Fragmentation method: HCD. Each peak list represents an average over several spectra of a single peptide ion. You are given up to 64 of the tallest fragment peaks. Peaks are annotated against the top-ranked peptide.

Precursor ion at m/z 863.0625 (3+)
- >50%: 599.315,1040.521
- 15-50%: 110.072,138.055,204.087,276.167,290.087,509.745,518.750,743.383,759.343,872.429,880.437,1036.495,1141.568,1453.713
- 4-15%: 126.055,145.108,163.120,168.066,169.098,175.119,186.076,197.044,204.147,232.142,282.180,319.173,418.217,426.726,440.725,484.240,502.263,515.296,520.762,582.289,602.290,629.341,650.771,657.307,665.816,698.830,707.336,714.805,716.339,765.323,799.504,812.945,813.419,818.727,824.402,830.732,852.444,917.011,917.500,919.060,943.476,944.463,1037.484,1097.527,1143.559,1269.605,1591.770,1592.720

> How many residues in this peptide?
22 amino acid residues.

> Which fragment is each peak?
175.119: y1
276.167: y2
502.263: y4
599.315: y5
759.343: y6
872.429: y7
943.476: y8
1040.521: y9
520.762: y9²⁺
1141.568: y10
1453.713: y13
232.142: b1
319.173: b2
515.296: b4
629.341: b5
743.383: b6
880.437: b7
440.725: b7²⁺
484.240: b8²⁺
582.289: y5-NH3
1037.484: y19-H3PO4²⁺
1036.495: b9-H3PO4
518.750: b9-H3PO4²⁺
650.771: b11-H2O²⁺
714.805: b12-H2O²⁺
765.323: b13-H2O²⁺
204.147: a1
852.444: a7
169.098: internal-PA
282.180: internal-PAL
110.072: immonium H
145.108: cleaved tag

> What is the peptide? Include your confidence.
[iTRAQ4plex]-SSPVNNHSS[Phospho]PSQTPALC[Carbamidomethyl]PPETR
Confidence in the match: 0.95
Alternative assignments: none found

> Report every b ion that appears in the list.
b1, b2, b4, b5, b6, b7 and b8.